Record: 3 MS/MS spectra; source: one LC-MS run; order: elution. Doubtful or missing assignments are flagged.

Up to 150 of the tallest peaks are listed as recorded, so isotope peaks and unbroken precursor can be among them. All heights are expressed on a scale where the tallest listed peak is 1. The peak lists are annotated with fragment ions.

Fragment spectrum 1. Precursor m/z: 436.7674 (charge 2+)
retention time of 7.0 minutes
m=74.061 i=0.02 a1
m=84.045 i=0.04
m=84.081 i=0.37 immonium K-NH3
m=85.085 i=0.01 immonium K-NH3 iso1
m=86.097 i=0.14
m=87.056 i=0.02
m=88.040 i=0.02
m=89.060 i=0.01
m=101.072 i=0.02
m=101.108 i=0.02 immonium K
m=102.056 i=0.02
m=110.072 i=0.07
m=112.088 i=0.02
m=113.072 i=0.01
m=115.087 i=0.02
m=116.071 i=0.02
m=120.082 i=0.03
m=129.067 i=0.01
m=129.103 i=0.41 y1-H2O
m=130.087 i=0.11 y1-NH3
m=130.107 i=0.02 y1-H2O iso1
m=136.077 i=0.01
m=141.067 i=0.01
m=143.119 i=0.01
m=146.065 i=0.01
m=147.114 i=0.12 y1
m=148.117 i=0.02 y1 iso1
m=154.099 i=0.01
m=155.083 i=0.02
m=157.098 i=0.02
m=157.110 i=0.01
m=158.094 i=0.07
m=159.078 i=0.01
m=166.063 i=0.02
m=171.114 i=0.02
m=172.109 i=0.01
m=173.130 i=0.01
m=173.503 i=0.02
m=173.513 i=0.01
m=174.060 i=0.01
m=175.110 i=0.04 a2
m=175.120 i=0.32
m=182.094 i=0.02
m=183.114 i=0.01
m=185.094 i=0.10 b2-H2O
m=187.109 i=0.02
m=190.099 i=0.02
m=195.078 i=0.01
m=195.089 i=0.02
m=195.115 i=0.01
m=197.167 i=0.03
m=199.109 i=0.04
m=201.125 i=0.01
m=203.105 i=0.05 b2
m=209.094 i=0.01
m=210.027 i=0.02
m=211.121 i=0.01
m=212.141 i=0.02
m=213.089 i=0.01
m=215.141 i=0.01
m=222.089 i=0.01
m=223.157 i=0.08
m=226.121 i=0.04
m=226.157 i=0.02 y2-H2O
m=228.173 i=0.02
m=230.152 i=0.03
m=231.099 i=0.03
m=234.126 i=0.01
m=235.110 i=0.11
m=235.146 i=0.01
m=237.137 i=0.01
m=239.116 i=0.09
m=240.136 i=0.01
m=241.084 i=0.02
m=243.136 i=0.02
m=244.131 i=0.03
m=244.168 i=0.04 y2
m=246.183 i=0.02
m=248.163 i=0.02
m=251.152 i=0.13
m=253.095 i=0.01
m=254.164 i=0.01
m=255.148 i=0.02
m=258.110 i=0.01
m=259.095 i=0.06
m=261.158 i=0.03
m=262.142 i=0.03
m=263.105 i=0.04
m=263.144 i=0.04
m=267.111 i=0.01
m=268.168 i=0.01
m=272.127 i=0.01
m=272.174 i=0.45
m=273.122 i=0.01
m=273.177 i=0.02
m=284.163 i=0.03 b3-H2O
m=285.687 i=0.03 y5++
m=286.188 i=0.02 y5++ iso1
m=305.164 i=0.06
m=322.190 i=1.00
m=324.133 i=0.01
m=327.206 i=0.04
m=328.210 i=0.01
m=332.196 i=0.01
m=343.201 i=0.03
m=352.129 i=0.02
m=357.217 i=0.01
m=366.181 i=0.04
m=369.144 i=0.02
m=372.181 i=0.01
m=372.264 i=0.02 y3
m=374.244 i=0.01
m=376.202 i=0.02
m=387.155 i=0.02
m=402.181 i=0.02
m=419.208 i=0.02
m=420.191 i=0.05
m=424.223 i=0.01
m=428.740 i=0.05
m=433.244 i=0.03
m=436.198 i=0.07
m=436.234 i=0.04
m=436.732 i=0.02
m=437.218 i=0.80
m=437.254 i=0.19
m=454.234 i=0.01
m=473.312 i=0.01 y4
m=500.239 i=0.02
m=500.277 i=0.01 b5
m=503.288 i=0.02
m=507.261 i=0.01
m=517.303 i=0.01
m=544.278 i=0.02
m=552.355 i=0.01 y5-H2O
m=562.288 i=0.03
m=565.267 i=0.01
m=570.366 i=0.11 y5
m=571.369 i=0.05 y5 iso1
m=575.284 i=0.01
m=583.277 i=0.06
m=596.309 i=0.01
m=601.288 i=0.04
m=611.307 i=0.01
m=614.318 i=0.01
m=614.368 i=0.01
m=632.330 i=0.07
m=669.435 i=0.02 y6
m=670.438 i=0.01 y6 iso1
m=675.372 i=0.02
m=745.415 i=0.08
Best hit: TTVPTKPK selected as M+1
How sure: very likely, 85%
Alternative assignments: anything else (long shot, 15%)

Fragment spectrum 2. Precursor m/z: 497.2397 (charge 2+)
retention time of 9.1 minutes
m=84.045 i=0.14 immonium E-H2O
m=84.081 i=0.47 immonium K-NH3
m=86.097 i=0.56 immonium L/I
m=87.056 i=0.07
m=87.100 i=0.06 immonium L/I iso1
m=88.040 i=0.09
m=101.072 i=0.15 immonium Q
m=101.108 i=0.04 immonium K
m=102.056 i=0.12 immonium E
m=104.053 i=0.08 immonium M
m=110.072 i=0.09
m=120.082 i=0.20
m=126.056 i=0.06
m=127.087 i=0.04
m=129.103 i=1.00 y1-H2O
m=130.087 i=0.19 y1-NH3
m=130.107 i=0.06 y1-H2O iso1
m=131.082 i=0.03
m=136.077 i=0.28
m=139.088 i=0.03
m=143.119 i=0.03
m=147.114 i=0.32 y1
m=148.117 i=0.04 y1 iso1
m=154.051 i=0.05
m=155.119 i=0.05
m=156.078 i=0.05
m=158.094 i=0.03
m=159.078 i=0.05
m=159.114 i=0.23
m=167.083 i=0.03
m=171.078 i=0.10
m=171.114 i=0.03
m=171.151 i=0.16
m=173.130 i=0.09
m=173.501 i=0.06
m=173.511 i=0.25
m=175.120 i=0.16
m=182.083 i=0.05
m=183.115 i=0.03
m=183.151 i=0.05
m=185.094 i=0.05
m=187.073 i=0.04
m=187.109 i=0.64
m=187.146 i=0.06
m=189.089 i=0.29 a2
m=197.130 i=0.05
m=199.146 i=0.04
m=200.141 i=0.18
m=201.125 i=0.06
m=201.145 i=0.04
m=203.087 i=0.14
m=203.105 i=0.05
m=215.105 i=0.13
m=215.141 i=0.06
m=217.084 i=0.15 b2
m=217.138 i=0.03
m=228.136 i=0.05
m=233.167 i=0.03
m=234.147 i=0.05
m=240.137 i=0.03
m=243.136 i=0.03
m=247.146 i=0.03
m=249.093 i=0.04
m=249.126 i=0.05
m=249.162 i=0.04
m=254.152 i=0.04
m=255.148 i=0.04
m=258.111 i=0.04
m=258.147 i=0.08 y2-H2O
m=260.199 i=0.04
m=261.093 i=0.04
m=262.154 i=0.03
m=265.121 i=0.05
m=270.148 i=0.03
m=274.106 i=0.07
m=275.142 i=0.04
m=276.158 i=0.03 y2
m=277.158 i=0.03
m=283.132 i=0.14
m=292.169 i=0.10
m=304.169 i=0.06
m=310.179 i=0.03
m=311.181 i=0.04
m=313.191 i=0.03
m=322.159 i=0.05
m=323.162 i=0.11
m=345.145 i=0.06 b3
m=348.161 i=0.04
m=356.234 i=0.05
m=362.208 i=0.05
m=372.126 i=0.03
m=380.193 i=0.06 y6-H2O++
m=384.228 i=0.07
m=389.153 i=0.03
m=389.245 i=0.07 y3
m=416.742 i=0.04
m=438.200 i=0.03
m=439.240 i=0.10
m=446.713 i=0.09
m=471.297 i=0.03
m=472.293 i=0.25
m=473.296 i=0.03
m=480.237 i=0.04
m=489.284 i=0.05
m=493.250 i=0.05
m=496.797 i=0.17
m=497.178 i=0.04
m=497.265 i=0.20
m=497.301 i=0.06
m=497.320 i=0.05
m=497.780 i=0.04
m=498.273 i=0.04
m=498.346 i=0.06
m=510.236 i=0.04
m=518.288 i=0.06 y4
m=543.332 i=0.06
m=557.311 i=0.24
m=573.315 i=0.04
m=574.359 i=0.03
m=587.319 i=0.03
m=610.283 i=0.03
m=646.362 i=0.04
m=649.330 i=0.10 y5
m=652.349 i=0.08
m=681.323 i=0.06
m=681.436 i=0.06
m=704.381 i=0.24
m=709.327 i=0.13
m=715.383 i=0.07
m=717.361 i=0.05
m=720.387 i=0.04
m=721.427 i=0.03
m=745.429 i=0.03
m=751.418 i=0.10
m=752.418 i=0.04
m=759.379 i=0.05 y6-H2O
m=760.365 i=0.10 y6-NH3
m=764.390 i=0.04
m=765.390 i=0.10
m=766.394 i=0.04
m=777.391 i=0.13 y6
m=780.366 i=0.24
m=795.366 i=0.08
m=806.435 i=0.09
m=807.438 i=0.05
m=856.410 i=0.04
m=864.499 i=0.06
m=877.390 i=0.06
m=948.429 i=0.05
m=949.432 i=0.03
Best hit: SEQMELEK
How sure: likely, 75%
Alternative assignments: anything else (long shot, 25%)

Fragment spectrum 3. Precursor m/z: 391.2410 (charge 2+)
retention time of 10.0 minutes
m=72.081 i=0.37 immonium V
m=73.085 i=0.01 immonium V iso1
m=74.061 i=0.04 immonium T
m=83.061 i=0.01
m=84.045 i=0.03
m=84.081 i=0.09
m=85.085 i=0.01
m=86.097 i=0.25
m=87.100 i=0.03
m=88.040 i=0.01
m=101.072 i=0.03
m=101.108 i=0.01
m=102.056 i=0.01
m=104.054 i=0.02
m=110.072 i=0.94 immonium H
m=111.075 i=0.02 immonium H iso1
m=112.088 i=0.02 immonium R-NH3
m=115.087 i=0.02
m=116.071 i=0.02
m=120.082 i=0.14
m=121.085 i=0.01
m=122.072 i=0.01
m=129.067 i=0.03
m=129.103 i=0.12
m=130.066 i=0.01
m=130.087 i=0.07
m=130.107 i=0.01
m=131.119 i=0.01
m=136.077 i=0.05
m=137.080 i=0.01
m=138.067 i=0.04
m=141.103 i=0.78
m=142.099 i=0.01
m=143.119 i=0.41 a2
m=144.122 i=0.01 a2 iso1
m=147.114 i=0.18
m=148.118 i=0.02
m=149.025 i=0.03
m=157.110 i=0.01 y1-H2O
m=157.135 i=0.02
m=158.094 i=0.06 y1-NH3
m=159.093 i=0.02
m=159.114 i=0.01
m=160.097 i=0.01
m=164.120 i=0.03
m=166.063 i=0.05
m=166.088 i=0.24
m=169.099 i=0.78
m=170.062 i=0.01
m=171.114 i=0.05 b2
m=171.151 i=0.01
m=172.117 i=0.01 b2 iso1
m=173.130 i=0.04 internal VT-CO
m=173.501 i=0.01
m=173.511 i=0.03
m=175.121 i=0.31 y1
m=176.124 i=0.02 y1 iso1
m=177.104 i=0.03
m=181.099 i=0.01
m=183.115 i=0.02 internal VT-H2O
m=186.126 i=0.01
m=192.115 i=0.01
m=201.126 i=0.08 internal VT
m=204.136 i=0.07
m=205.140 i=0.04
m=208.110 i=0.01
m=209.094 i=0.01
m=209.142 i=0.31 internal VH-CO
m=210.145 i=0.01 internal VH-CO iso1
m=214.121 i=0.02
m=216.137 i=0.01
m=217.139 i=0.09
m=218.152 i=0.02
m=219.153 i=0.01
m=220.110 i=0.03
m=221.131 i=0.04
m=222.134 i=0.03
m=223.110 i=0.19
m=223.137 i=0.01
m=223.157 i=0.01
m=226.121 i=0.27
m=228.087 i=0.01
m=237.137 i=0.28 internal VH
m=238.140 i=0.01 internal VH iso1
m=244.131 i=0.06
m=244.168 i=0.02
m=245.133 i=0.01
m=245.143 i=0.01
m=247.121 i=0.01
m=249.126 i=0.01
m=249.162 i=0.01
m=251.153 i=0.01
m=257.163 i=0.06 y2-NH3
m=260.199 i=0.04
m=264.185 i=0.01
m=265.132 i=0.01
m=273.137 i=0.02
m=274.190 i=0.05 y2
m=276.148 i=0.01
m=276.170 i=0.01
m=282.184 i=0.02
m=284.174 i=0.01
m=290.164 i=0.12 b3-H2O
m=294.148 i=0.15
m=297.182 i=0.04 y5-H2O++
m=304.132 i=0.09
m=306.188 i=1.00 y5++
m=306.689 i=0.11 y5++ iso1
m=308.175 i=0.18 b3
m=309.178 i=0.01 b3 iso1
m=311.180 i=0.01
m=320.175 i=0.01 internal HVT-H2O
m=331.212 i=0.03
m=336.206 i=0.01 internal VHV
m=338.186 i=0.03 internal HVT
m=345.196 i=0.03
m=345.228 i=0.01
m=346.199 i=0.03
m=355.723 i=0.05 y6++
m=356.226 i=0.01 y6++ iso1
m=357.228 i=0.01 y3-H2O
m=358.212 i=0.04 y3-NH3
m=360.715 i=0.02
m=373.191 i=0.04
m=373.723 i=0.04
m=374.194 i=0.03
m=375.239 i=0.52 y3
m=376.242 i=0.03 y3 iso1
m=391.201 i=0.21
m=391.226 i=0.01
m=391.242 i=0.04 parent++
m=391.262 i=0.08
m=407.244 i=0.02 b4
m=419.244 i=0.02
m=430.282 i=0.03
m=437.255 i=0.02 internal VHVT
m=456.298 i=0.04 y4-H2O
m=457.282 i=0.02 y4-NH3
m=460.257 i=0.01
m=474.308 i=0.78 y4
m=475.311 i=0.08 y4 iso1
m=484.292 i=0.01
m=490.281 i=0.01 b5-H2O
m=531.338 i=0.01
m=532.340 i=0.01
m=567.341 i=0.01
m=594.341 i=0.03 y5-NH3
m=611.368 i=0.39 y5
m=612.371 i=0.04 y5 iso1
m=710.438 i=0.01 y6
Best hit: AVHVTVR
How sure: near certain, 99%

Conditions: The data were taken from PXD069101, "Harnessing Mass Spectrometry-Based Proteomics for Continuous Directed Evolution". Species of origin: Saccharomyces cerevisiae. Yeast OrthoRep populations carrying the Arabidopsis methionine synthases AtMS1 or AtMS2 were continuously evolved under rising selenomethionine in methionine-free medium. Label-free untargeted proteomics compared evolved with unevolved (starter) populations of each enzyme to assess target enzyme abundance and host methionine metabolic adaptation. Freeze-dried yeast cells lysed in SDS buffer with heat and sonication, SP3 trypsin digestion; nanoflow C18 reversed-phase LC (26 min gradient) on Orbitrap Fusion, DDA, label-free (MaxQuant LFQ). Sample conditions: method: nano C18 LC, Orbitrap Fusion DDA, label-free. Protease used: trypsin. Ion dissociation was performed by HCD.